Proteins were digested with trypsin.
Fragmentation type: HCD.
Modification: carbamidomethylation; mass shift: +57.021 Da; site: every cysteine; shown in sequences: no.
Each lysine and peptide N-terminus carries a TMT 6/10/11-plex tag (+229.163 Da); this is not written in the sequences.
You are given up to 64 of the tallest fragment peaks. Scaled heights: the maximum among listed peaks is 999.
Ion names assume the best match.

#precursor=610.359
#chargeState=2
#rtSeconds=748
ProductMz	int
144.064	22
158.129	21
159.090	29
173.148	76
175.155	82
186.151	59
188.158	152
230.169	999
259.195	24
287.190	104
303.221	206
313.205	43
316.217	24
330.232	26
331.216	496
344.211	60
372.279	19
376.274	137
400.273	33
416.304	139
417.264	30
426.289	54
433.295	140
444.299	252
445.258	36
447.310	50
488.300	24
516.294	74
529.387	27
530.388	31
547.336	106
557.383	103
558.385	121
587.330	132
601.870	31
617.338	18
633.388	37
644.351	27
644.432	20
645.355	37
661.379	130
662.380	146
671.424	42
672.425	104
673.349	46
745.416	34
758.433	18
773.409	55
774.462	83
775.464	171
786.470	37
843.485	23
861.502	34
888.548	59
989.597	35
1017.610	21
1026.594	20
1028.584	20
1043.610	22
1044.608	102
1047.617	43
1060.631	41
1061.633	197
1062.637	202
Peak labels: 376.274 -> y1; 447.310 -> y2; 633.388 -> y3; 775.464 -> y5; 344.211 -> b1; 445.258 -> b2; 516.294 -> b3; 587.330 -> b4; 773.409 -> b5; 758.433 -> y5-NH3; 316.217 -> a1; 417.264 -> a2; 488.300 -> a3; 745.416 -> a5; 159.090 -> imm W; 230.169 -> intact tag
Interpretation: NTAAWAK
Estimated confidence: near certain
Molecular formula: C50[13C]8H92N12[15N]2O14
Share of listed intensity explained: 33%
Bonds covered: 6 of 6
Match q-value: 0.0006
Measured neutral mass: 1218.703 Da
Residues whose order the peaks leave open: none